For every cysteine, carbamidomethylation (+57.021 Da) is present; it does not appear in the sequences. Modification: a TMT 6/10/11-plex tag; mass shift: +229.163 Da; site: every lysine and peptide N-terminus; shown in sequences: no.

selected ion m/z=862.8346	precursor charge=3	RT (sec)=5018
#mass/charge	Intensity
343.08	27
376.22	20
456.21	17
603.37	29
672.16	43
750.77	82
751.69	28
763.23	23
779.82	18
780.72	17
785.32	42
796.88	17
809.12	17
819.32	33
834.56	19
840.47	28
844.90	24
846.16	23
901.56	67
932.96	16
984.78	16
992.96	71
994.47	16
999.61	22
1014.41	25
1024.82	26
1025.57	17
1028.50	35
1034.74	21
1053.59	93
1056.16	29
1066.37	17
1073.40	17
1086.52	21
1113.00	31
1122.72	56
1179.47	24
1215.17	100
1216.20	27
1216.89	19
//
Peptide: IIFPAAEDKDQDLITIIGR, 0.90
PTMs: only the fixed ones | Molecular formula: C112[13C]8H198N26[15N]2O34 | Precursor error: -0.6 ppm | Matched intensity: 45% | Cleavages seen: 8 of 18 | From protein: Vigilin (HDLBP, A0A0B8S073) | Location: 761-779 | Measured neutral mass: 2585.482 Da
Fragment assignments:
mz,ion
672.16,y6
785.32,y7
1028.50,y9
750.77,y11 2+
992.96,y16 2+
1066.37,y17 2+
1122.72,y18 2+
343.08,b1
456.21,b2
603.37,b3
1086.52,b8
779.82,b10 2+
901.56,b12 2+
1014.41,b14 2+
1056.16,b15-H2O 2+

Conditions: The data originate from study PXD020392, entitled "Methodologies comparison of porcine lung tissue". Organism(s): Sus scrofa domesticus. Recorded for this sample: material: lung tissue; tmt mix: control and hydrogen sulfide inhalation lung samples; fraction: fraction 4. The digesting enzyme was trypsin. Fragmentation by CID; spectra measured on Orbitrap Fusion Lumos. Fragments were measured at unit resolution, so match them within 0.5 m/z.